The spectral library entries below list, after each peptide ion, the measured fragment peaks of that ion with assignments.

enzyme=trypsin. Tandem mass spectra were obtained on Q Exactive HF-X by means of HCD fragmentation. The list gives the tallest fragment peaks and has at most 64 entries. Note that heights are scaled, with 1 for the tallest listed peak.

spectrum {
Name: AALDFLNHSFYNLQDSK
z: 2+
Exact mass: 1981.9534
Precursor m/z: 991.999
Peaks
110.274 0.08
115.088 0.07 a(2)
120.083 0.08 F immonium
129.104 0.32 y(1)-H2O
130.088 0.12 y(1)-NH3
133.088 0.09
136.078 0.13 Y immonium
143.083 0.18 b(2)
147.115 0.26 y(1)
157.136 0.10 int AL-CO
185.131 0.19 int AL
211.147 0.10
212.105 0.06
215.142 0.08
216.137 0.13 y(2)-H2O
229.121 0.07 int LD
234.148 1.00 y(2)
256.169 0.10 b(3)
300.159 0.07 int ALD
331.167 0.08 y(3)-H2O
340.164 0.06
349.176 0.53 y(3)
371.197 0.31 b(4)
376.192 0.10 int LDF
405.182 0.14
447.229 0.09 int ALDF
455.191 0.06
459.229 0.12 y(4)-H2O
460.210 0.18 y(4)-NH3
477.237 0.32 y(4)
490.275 0.14 a(5)
518.268 0.33 b(5)
590.322 0.22 y(5)
631.354 0.12 b(6)
676.824 0.06 y(11)^2
704.367 0.25 y(6)
745.397 0.07 b(7)
806.902 0.21 y(13)^2
854.466 0.10 a(8)
864.423 0.15 y(14)^2
867.432 0.20 y(7)
882.458 0.20 b(8)
920.962 0.08 y(15)^2
921.461 0.12 y(15)^2 M+1
935.494 0.08
969.492 0.15 b(9)
974.483 0.10
982.994 0.16 precursor-H2O^2
983.488 0.44 precursor-NH3^2
1014.502 0.18 y(8)
1098.550 0.07 b(10)-H2O
1101.535 0.39 y(9)
1116.561 0.11 b(10)
1121.599 0.11
1238.593 0.27 y(10)
1279.625 0.12 b(11)
1335.626 0.07
1352.642 0.27 y(11)
1393.676 0.12 b(12)
1465.723 0.09 y(12)
1506.765 0.13 b(13)
1634.820 0.07 b(14)
1635.817 0.08 b(14) M+1
1749.859 0.10 b(15)
}
Reliability: very strong, 99%

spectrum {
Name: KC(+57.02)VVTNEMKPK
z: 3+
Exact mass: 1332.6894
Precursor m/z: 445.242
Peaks
101.109 0.05 a(1)
102.057 0.18 E immonium
104.055 0.13 M immonium
129.104 1.00 y(1)-H2O
130.088 0.20 y(1)-NH3
136.077 0.16
147.115 0.44 y(1)
183.151 0.07
187.073 0.08
193.100 0.09
198.089 0.05 int TN-H2O
216.101 0.08 int TN
217.096 0.04
226.158 0.14 y(2)-H2O
230.144 0.13
232.114 0.17 int C(+57.02)V-CO
233.095 0.04
242.189 0.04
244.095 0.08 int NE
244.169 0.54 y(2)
252.156 0.04 y(4)^2
260.110 0.14 int C(+57.02)V
260.146 0.08 int MK
260.200 0.51
271.663 0.05
272.110 0.04 b(2)-NH3
279.184 0.07
285.661 0.04 b(5)-H2O^2
286.154 0.04 b(5)-NH3^2
289.136 0.07 b(2)
297.196 0.04
300.958 0.04
302.118 0.27
307.674 0.08 y(5)-H2O^2
330.113 0.21
341.023 0.04
345.144 0.04 int TNE
359.032 0.13
359.178 0.11 int C(+57.02)VV
371.179 0.05 b(3)-NH3
372.265 0.14 y(3)
375.139 0.05 int NEM
388.208 0.23 b(3)
396.265 0.04
417.147 0.10
433.891 0.05
439.568 0.07 precursor-NH3^3
459.278 0.05 a(4)
470.248 0.05 b(4)-NH3
481.256 0.08
487.276 0.30 b(4)
503.308 0.20 y(4)
538.774 0.05
570.317 0.09 b(5)-H2O
588.327 0.08 b(5)
614.346 0.08 y(5)-H2O
632.356 0.16 y(5)
685.339 0.05 b(6)-NH3
689.381 0.04
702.356 0.06 b(6)
729.369 0.08 y(6)-NH3
746.396 0.13 y(6)
830.419 0.07 y(7)-NH3
847.436 0.07 y(7)
}
Reliability: very strong, 99%